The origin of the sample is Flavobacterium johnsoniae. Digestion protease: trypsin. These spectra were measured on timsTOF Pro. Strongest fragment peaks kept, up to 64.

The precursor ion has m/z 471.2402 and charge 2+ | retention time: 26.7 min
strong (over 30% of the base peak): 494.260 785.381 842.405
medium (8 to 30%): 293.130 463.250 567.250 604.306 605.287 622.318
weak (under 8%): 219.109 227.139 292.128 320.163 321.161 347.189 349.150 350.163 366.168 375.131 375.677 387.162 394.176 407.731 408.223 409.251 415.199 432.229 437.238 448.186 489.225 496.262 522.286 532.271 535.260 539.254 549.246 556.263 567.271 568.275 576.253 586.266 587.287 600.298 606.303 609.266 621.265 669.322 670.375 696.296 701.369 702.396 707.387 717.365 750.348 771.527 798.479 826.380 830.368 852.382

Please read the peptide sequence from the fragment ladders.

Precursor (2+) at m/z 471.2402: neutral mass 940.466 Da.

y ions, from the C-terminus, starting at water plus a proton (19.018):
y? 347.189: +328.171 = an unread stretch
y? 494.260: +147.071 = F
y? 622.318: +128.058 = Q
y? 785.381: +163.063 = Y
y? 842.405: +57.024 = G
From the last y ion to the intact peptide (MH+): 99.07 = V

These steps get as far as VGYQF[328.171 Da], leaving the gaps open.

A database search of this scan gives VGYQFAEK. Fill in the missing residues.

The gap of 328.171 is AEK, calculated 328.175.
Calculated mass 940.465 Da; observed 940.466 Da.

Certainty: confident, 99%
Labelled peaks: 347.189 = y3; 494.260 = y4; 622.318 = y5; 785.381 = y6; 842.405 = y7; 320.163 = b3; 604.306 = y5-18; 605.287 = y5-17; 292.128 = internal YQ; 349.150 = internal GYQ